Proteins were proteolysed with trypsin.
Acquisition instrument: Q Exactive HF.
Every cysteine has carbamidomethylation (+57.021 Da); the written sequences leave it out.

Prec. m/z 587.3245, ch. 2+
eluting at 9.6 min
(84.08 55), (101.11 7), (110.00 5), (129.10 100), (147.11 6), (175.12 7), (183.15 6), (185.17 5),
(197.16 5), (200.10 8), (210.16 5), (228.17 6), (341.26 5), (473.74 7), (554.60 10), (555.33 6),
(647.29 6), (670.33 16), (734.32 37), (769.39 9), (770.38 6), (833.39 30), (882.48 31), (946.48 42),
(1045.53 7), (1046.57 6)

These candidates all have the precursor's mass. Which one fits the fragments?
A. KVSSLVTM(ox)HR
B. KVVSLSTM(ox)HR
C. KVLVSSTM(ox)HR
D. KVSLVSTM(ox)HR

C
Matched b and y ion counts: 5 for A, 6 for B, 8 for C and 6 for D.

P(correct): 0.99
Explained peaks: imm K-NH3 (84.08) | a1 (101.11) | y1 (175.12) | b2-H2O (210.16) | b2 (228.17) | b3 (341.26) | y8^2+ (473.74) | prec-CH4SO^2+ (555.33) | y5 (647.29) | y6-CH4SO (670.33) | y6 (734.32) | y7-CH4SO (769.39) | y7 (833.39) | y8-CH4SO (882.48) | y8 (946.48)